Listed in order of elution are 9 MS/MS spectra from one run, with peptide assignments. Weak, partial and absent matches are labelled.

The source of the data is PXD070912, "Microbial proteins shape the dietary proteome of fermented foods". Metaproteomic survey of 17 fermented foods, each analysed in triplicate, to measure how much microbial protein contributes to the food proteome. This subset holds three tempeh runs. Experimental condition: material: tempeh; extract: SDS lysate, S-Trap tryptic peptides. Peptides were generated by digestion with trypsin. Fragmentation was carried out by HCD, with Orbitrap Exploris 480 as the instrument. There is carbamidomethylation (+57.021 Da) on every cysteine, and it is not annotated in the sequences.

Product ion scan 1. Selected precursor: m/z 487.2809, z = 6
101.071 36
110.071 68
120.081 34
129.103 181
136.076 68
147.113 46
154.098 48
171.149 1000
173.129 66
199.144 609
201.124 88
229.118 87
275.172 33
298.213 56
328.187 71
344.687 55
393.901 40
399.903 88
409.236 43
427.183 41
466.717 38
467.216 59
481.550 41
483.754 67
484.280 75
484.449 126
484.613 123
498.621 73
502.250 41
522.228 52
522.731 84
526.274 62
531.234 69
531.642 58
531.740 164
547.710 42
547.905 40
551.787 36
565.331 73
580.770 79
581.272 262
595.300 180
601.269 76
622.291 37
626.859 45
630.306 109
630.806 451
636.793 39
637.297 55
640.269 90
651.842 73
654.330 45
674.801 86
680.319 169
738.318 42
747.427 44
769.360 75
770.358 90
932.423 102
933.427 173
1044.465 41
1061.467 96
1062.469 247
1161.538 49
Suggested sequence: GKKDQDKKPSITVIQGPKPGKPTDLSR
P(correct): 0.60
Peak annotations:
| m/z | ion |
|---|---|
| 101.071 | imm(Q) |
| 344.687 | y6++ |
| 409.236 | b11+++ |
| 484.280 | p-H2O^6 |
| 484.449 | p-NH3^6 |
| 484.613 | p-NH3^6 isotope |
| 498.621 | y14+++ |
| 531.642 | y15+++ |
| 565.331 | y16+++ |
| 626.859 | y12++ |
| 654.330 | b6-H2O |
| 747.427 | y14++ |
Another precursor seems to contribute: VVVVEYDQGGHQK/3 at m/z 486.58, with y1 147.113, b2 199.144, y2 275.172, b3 298.213, y5 526.274, y7 769.360, y8 932.423, y9 1061.467

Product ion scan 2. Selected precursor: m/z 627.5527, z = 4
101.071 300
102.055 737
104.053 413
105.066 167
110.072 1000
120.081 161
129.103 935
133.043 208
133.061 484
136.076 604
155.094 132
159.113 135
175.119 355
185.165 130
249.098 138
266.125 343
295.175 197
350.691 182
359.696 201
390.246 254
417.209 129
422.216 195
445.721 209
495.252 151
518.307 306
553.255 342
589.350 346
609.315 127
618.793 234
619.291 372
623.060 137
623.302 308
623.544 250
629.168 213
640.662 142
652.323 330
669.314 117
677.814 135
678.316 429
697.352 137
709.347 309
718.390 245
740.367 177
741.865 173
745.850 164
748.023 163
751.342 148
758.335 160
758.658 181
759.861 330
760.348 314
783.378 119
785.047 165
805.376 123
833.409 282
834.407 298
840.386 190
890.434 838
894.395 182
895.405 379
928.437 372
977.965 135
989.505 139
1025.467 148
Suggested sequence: (ac)-HTGVM(ox)VGMGLKDAYVGDEAQSKR
P(correct): 0.90
Formula: C105H171N31O36S2
Precursor mass error: -5.1 ppm
Peak annotations:
| m/z | ion |
|---|---|
| 101.071 | imm(Q) |
| 102.055 | imm(E) |
| 104.053 | imm(M) |
| 110.072 | imm(H) |
| 136.076 | imm(Y) |
| 175.119 | y1 |
| 295.175 | y5++ |
| 350.691 | y6-H2O++ |
| 359.696 | y6++ |
| 390.246 | y3 |
| 417.209 | y7++ |
| 445.721 | y8++ |
| 495.252 | y9++ |
| 518.307 | y4 |
| 589.350 | y5 |
| 623.060 | p-H2O++++ |
| 623.302 | p-NH3++++ |
| 669.314 | b13-H2O++ |
| 678.316 | b13++ |
| 718.390 | y6 |
| 751.342 | b14-NH3++ |
| 759.861 | b14++ |
| 833.409 | y7 |
| 834.407 | y7 isotope |
| 890.434 | y8 |
| 895.405 | b17++ |
| 989.505 | y9 |

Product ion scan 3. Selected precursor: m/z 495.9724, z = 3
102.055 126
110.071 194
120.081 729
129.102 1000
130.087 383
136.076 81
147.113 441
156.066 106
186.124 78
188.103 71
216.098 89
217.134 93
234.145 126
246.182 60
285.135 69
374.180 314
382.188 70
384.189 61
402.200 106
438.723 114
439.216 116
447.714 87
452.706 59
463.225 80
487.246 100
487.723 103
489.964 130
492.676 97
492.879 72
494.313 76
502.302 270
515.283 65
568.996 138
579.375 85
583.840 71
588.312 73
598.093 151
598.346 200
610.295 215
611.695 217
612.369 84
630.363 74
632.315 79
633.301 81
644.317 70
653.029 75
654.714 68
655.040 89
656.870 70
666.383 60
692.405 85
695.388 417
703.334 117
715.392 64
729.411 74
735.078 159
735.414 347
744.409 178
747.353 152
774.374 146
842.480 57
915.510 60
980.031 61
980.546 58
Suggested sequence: QTVAVGVIKSVEKK
P(correct): 0.60
Peak annotations:
| m/z | ion |
|---|---|
| 102.055 | imm(E) |
| 129.102 | y1-H2O |
| 130.087 | y1-NH3 |
| 147.113 | y1 |
| 489.964 | p-H2O+++ |
| 494.313 | y9++ |
| 579.375 | y11++ |

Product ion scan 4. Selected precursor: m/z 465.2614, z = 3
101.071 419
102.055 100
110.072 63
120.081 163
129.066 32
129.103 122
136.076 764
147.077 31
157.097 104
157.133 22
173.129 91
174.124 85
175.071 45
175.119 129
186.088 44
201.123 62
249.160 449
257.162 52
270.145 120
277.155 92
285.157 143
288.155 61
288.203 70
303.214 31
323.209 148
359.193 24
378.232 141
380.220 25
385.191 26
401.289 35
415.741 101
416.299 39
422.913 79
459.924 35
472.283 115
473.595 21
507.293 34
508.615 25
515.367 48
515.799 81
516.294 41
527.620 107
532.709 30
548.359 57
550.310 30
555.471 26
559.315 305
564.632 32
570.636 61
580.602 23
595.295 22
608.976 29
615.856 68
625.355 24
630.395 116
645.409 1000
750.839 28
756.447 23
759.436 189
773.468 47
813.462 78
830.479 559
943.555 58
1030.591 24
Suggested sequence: YLSSIAEDVIKR
P(correct): 0.99
Formula: C62H104N16O20
Precursor mass error: +0.8 ppm
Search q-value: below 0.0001
Peak annotations:
| m/z | ion |
|---|---|
| 102.055 | imm(E) |
| 136.076 | imm(Y) |
| 147.077 | SS-CO internal |
| 173.129 | LS-CO internal |
| 175.071 | SS internal |
| 175.119 | y1 |
| 201.123 | LS internal |
| 249.160 | a2 |
| 270.145 | LSS-H2O internal |
| 277.155 | b2 |
| 288.155 | LSS internal |
| 303.214 | y2 |
| 359.193 | SSIA internal |
| 380.220 | y6++ |
| 415.741 | y7++ |
| 416.299 | y3 |
| 472.283 | y8++ |
| 515.367 | y4 |
| 515.799 | y9++ |
| 550.310 | y10-H2O++ |
| 559.315 | y10++ |
| 615.856 | y11++ |
| 630.395 | y5 |
| 759.436 | y6 |
| 830.479 | y7 |
| 943.555 | y8 |
| 1030.591 | y9 |

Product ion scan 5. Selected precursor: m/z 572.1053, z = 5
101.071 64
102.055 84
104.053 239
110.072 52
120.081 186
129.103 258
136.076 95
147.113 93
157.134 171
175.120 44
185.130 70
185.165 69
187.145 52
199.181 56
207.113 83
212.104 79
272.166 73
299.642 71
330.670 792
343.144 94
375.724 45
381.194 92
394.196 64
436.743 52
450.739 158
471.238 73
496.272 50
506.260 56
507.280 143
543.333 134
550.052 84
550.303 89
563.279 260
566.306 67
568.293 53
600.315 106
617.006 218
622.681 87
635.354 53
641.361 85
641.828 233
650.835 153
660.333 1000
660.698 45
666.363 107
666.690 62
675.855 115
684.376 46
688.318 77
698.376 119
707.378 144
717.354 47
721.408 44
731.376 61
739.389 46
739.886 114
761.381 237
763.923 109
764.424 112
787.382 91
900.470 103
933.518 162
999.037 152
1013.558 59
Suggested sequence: ALNDHHVLLEGTLLKPNMVTPGSNSAK
P(correct): 0.99
Formula: C124H206N36O39S
Precursor mass error: -2.2 ppm
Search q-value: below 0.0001
Peak annotations:
| m/z | ion |
|---|---|
| 102.055 | imm(E) |
| 104.053 | imm(M) |
| 110.072 | imm(H) |
| 129.103 | y1-H2O |
| 147.113 | y1 |
| 157.134 | a2 |
| 185.130 | b2 |
| 212.104 | PN internal |
| 330.670 | y7++ |
| 343.144 | PNM internal |
| 381.194 | y8++ |
| 394.196 | b7++ |
| 450.739 | b8++ |
| 471.238 | KPNM internal |
| 506.260 | y5 |
| 507.280 | b9++ |
| 563.279 | y6 |
| 600.315 | b11++ |
| 622.681 | b17+++ |
| 641.828 | b12-H2O++ |
| 650.835 | b12++ |
| 660.333 | y7 |
| 666.363 | b18+++ |
| 688.318 | b6 |
| 698.376 | b13-H2O++ |
| 707.378 | b13++ |
| 761.381 | y8 |
| 763.923 | b14++ |
| 764.424 | b14++ isotope |
| 787.382 | b7 |
| 900.470 | b8 |
| 933.518 | b17++ |
| 999.037 | b18++ |
| 1013.558 | b9 |

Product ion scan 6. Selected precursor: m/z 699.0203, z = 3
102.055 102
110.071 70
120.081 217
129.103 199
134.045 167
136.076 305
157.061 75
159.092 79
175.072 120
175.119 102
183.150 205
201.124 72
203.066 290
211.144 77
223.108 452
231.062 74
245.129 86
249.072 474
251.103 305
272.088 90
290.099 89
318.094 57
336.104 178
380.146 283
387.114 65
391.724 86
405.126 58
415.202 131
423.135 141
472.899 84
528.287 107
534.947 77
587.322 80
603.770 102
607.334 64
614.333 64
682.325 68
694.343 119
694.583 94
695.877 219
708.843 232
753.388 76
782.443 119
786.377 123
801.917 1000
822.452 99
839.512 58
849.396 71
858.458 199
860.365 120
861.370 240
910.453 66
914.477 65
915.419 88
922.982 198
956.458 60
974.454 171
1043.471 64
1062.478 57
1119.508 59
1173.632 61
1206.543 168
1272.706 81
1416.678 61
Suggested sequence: SYELPDGQVITIGDERFR
P(correct): 0.90
Formula: C92H143N25O31
Precursor mass error: +0.4 ppm
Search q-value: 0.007
Peak annotations:
| m/z | ion |
|---|---|
| 102.055 | imm(E) |
| 120.081 | imm(F) |
| 136.076 | imm(Y) |
| 175.119 | y1 |
| 223.108 | a2 |
| 251.103 | b2 |
| 380.146 | b3 |
| 607.334 | y4 |
| 695.877 | y12++ |
| 753.388 | y13++ |
| 801.917 | y14++ |
| 858.458 | y15++ |
| 922.982 | y16++ |
Another precursor seems to contribute: LGPM(ox)IGCDLSSDD/2 at m/z 698.29, with y1 134.045, y2 249.072, y3 336.104, b4 415.202, y4 423.135, b5 528.287, b8 860.365

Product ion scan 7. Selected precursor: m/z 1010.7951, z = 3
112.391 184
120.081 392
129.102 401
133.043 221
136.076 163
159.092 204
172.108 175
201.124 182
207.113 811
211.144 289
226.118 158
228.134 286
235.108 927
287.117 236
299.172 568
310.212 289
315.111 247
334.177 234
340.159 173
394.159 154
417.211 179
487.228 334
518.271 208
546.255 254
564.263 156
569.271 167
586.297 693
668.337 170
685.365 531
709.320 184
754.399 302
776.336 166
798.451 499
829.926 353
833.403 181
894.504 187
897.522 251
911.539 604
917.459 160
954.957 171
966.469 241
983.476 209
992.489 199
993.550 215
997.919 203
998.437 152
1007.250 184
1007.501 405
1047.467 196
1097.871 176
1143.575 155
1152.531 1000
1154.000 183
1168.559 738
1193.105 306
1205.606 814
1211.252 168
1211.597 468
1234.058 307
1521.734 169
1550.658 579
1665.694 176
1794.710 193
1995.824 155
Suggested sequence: SFVTEYPIVSIEDPFDQDDWEHYAK
P(correct): 0.90
Formula: C140H192N30O46
Precursor mass error: +0.9 ppm
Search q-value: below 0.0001
Peak annotations:
| m/z | ion |
|---|---|
| 120.081 | imm(F) |
| 129.102 | y1-H2O |
| 136.076 | imm(Y) |
| 159.092 | imm(W) |
| 201.124 | y2-NH3 |
| 207.113 | a2 |
| 235.108 | b2 |
| 310.212 | PIV internal |
| 334.177 | b3 |
| 394.159 | TEY internal |
| 417.211 | b4-H2O |
| 518.271 | y4 |
| 546.255 | b5-H2O |
| 564.263 | b5 |
| 709.320 | b6-H2O |
| 833.403 | y6 |
| 997.919 | y16++ |
| 1047.467 | y17++ |
| 1152.531 | y19++ |
| 1234.058 | y20++ |
| 1550.658 | y12 |
| 1665.694 | y13 |
| 1794.710 | y14 |

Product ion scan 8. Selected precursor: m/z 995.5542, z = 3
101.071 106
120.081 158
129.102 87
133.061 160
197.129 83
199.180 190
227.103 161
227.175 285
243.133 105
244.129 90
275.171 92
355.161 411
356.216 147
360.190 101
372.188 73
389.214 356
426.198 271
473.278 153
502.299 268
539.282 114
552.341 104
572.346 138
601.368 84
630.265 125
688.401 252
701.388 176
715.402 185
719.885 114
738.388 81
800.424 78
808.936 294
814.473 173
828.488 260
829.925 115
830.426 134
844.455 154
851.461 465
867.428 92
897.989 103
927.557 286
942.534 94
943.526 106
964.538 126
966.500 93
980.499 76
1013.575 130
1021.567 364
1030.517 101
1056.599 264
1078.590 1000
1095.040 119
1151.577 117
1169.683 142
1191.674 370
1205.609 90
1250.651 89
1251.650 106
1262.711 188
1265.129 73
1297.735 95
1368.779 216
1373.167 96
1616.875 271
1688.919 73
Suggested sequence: LLEPVYLVEIQAPEQALGGIYSVLNQK
P(correct): 0.99
Formula: C138H222N32O41
Precursor mass error: +4.6 ppm
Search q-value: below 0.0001
Peak annotations:
| m/z | ion |
|---|---|
| 101.071 | imm(Q) |
| 129.102 | y1-H2O |
| 197.129 | PV internal |
| 199.180 | a2 |
| 227.103 | EP internal |
| 227.175 | b2 |
| 243.133 | LE internal |
| 275.171 | y2 |
| 355.161 | PEQ internal |
| 356.216 | b3 |
| 360.190 | PVY internal |
| 372.188 | y3-NH3 |
| 389.214 | y3 |
| 426.198 | QAPE internal |
| 473.278 | PVYL internal |
| 502.299 | y4 |
| 539.282 | PEQAL internal |
| 552.341 | b5 |
| 572.346 | PVYLV internal |
| 601.368 | y5 |
| 688.401 | y6 |
| 701.388 | PVYLVE internal |
| 715.402 | b6 |
| 800.424 | y15-NH3++ |
| 808.936 | y15++ |
| 828.488 | b7 |
| 844.455 | y16++ |
| 851.461 | y7 |
| 927.557 | b8 |
| 964.538 | y8 |
| 1021.567 | y9 |
| 1056.599 | b9 |
| 1078.590 | y10 |
| 1169.683 | b10 |
| 1191.674 | y11 |
| 1262.711 | y12 |
| 1297.735 | b11 |
| 1368.779 | b12 |
| 1616.875 | y15 |

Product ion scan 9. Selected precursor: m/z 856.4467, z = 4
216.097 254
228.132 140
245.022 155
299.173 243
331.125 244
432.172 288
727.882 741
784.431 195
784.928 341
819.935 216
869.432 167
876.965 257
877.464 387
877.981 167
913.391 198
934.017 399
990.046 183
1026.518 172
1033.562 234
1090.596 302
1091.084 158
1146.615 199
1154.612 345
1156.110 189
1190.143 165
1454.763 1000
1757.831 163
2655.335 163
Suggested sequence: TNDTPMIGTLAGANSLLNALPEEVIQHTFNLK
P(correct): 0.90
Formula: C150H244N40O49S
Precursor mass error: +0.7 ppm
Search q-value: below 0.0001
Peak annotations:
| m/z | ion |
|---|---|
| 216.097 | b2 |
| 228.132 | LN internal |
| 299.173 | LNA internal |
| 331.125 | b3 |
| 432.172 | b4 |
| 727.882 | y12++ |
| 784.431 | y13++ |
| 784.928 | y13++ isotope |
| 819.935 | y14++ |
| 876.965 | y15++ |
| 877.464 | y15++ isotope |
| 913.391 | b9-H2O |
| 990.046 | y17++ |
| 1033.562 | y18++ |
| 1090.596 | y19++ |
| 1154.612 | y21++ |
| 1190.143 | y22++ |
| 1454.763 | y12 |